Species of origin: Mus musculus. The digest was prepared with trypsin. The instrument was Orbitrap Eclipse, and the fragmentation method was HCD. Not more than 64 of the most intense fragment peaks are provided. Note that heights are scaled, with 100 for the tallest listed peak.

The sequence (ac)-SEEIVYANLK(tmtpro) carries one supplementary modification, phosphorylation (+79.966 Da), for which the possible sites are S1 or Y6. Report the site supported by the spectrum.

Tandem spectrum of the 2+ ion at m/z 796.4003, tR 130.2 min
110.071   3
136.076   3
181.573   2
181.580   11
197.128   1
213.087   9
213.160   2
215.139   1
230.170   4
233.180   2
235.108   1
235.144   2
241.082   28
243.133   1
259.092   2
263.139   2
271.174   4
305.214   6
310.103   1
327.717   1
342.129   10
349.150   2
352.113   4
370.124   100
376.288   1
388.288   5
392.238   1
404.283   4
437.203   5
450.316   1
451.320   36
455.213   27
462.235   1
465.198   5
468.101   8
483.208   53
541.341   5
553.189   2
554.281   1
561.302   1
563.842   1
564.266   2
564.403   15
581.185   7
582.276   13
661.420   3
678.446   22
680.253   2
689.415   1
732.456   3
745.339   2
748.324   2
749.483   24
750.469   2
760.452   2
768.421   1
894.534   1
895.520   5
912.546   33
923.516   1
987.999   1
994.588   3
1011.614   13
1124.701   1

Ion(s) b3 at 468.101, y5 at 912.546 and y6 at 1011.614: match for S1, no match for Y6. (ac)-S(ph)EEIVYANLK(tmtpro), modified at S1.

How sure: confident
Explained peaks: 451.32 [y1], 564.40 [y2], 678.45 [y3], 749.48 [y4], 912.55 [y5], 1011.61 [y6], 1124.70 [y7], 468.10 [b3], 581.19 [b4], 680.25 [b5], 661.42 [y3-NH3], 732.46 [y4-NH3], 895.52 [y5-NH3], 994.59 [y6-NH3], 241.08 [b2-H3PO4], 370.12 [b3-H3PO4], 483.21 [b4-H3PO4], 582.28 [b5-H3PO4], 745.34 [b6-H3PO4], 553.19 [a4], 213.16 [internal-IV], 215.14 [internal-EI-CO], 235.11 [internal-YA], 235.14 [internal-VY-CO], 243.13 [internal-EI], 259.09 [internal-EE], 263.14 [internal-VY], 349.15 [internal-YAN], 462.24 [internal-YANL], 136.08 [immonium Y], 305.21 [intact tag]